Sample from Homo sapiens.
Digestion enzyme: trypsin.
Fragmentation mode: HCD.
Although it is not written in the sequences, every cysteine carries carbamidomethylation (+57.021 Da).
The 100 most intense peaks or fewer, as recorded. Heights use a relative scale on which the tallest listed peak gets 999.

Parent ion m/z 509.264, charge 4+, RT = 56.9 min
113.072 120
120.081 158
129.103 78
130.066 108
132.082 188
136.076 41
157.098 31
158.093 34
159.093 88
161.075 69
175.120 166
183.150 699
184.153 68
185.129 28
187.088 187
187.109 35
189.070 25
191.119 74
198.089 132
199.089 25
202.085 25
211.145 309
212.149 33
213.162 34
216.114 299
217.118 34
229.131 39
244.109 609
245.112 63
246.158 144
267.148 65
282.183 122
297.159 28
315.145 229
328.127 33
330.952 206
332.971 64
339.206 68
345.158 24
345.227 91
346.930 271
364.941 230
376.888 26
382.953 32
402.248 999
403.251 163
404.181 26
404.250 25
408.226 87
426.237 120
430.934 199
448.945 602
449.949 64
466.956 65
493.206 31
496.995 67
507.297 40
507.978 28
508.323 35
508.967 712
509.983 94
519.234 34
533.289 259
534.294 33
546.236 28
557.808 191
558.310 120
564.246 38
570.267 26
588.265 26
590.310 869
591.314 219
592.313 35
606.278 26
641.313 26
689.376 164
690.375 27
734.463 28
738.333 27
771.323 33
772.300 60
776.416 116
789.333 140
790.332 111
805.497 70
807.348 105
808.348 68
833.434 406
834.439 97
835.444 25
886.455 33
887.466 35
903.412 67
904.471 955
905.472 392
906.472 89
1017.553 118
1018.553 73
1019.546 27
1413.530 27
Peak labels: {"175.120": "y1", "246.158": "y2", "345.227": "y3", "402.248": "y4", "533.289": "y5", "267.148": "y5^2+", "590.310": "y6", "689.376": "y7", "776.416": "y8", "833.434": "y9", "904.471": "y10", "1017.553": "y11", "557.808": "y12^2+", "244.109": "b2", "315.145": "b3", "519.234": "b5", "606.278": "b6", "807.348": "b8", "158.093": "y1-NH3", "229.131": "y2-NH3", "886.455": "y10-H2O", "887.466": "y19-NH3^2+", "588.265": "b6-H2O", "789.333": "b8-H2O", "903.412": "b9-NH3", "216.114": "a2", "129.103": "int VG-CO", "157.098": "int VG", "161.075": "int GM-CO", "183.150": "int LP-CO", "185.129": "int IA", "187.109": "int SV", "189.070": "int GM", "202.085": "int SN", "211.145": "int LP", "282.183": "int PIA", "339.206": "int PIAG", "345.158": "int VGMG", "426.237": "int PIAGS", "120.081": "imm F", "159.093": "imm W", "184.153": "int LP-CO isotope", "212.149": "int LP isotope", "217.118": "a2 isotope", "245.112": "b2 isotope", "403.251": "y4 isotope", "534.294": "y5 isotope", "558.310": "y12^2+ isotope", "591.314": "y6 isotope", "592.313": "y6 2nd isotope", "690.375": "y7 isotope", "790.332": "b8-H2O isotope", "808.348": "b8 isotope", "834.439": "y9 isotope", "835.444": "y9 2nd isotope", "905.472": "y10 isotope", "906.472": "y10 2nd isotope", "1018.553": "y11 isotope"}
Proposed peptide: GWAFGSNSLPIAGSVGMGVAR
Confidence in the match: 0.99
Other candidates: none
Modified residues: none
Molecular formula: C90H140N26O26S
Calculated monoisotopic mass: 2033.0153 Da
Explained intensity: 70%
Species: Homo sapiens
Residues whose order the peaks leave open: G1-W2, F4-G5, N7-S8